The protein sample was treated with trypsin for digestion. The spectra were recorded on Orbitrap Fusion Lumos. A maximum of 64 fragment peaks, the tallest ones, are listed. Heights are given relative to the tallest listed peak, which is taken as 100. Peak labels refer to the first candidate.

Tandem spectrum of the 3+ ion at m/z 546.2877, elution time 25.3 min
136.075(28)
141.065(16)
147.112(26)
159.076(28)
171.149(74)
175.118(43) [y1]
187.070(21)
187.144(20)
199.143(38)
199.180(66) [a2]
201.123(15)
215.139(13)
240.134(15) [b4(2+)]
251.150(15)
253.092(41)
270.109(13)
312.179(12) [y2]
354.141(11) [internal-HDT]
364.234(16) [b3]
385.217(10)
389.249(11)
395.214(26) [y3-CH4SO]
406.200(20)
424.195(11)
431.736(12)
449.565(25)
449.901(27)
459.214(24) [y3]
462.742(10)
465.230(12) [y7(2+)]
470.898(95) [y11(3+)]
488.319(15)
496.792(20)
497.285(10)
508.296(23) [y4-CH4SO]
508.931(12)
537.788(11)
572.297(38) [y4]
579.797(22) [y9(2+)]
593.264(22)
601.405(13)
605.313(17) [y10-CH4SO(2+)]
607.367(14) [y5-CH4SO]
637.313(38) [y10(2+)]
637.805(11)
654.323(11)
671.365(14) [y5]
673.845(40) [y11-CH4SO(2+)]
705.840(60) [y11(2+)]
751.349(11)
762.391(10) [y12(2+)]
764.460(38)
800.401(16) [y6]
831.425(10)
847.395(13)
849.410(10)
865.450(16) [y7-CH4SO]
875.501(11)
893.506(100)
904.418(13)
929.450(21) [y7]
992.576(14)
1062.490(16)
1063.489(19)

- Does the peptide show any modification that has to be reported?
  Yes, oxidation on M11.

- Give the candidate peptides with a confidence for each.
  1. LIHDTKEEVLM(ox)HR (prob. 0.99)
Further peaks fit a co-eluting peptide: VVEYLVNKK/2 at m/z 546.33, with y1 at 147.112, b2 at 199.143, y3 at 389.249, y4 at 488.319, y5 at 601.405, y7 at 893.506, y8 at 992.576